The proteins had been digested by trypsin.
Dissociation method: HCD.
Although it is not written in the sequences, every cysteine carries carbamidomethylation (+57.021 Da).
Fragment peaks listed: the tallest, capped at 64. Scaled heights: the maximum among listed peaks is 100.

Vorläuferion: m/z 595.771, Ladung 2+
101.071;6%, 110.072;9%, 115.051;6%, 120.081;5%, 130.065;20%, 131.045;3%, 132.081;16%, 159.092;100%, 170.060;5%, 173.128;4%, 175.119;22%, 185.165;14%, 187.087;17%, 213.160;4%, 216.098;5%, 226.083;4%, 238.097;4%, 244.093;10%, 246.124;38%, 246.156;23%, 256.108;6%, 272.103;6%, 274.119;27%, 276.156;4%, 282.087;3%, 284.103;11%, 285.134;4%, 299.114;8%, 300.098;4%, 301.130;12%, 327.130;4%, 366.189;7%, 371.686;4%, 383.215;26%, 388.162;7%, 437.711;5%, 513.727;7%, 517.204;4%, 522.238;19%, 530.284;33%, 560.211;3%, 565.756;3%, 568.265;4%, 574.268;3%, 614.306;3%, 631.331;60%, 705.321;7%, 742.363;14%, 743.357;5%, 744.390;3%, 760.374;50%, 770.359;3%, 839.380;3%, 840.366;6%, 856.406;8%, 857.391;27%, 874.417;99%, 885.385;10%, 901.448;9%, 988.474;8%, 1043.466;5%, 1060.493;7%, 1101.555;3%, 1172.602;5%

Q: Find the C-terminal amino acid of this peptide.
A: Residue: arginine (R).

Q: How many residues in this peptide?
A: Its length is 9 residues.

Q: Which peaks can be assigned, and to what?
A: 110.072 -> H immonium, 120.081 -> F immonium, 131.045 -> b1, 159.092 -> W immonium, 175.119 -> y1, 216.098 -> internal-NE-CO, 226.083 -> internal-NE-H2O, 244.093 -> internal-NE, 246.156 -> y2, 285.134 -> internal-FH, 299.114 -> b2-H2O, 301.130 -> internal-WN, 366.189 -> y3-NH3, 371.686 -> y6-H2O²⁺, 383.215 -> y3, 437.711 -> y7²⁺, 522.238 -> y8-NH3²⁺, 530.284 -> y4, 560.211 -> b4, 614.306 -> y5-NH3, 631.331 -> y5, 742.363 -> y6-H2O, 760.374 -> y6, 856.406 -> y7-H2O, 857.391 -> y7-NH3, 874.417 -> y7, 1043.466 -> y8-NH3, 1060.493 -> y8

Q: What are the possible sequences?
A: [Carbamyl]-SWNETFHAR (prob. 0.90)

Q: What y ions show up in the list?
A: y1, y2, y3, y4, y5, y6, y7 and y8.

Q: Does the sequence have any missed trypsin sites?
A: None present.